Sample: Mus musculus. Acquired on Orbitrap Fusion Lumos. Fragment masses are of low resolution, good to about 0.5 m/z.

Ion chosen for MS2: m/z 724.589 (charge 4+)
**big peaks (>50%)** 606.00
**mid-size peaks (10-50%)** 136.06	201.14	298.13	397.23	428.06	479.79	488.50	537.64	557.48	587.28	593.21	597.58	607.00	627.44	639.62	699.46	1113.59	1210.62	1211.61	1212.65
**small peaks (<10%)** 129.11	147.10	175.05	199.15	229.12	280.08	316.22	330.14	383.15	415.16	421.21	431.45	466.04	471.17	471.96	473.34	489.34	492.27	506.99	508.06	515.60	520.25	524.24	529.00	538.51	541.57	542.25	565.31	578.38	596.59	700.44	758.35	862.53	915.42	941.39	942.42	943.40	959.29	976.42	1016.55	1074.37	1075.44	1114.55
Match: AAHDES(ph)PGNNVVDISVPPTTDGQRPNK [firm]
Monoisotopic mass: 2894.3196 Da; Share of listed intensity explained: 46%; Cleavages seen: 10 of 26; Taxon: Mus musculus; Precursor neutral mass: 2894.327 Da; Residues whose order the peaks leave open: A1-H3, D4-E5, S6-N9, N10-V11, V12-V16, T20-D21, G22-N26
Marked peaks:
  147.10 y1
  699.46 y6
  915.42 y8
  1016.55 y9
  1113.59 y10
  557.48 y10^2
  1210.62 y11
  606.00 y11^2
  862.53 y16^2
  280.08 b3
  524.24 b5
  959.29 b9
  129.11 y1-H2O
  593.21 b6-H3PO4
  941.39 b9-H2O
  431.45 b9-H3PO4^2
  488.50 b10-H3PO4^2
  1074.37 b11-H3PO4
  537.64 b11-H3PO4^2 or b10^2
  700.44 y6 13C
  1075.44 b11-H3PO4 13C
  1114.55 y10 13C
  1211.61 y11 13C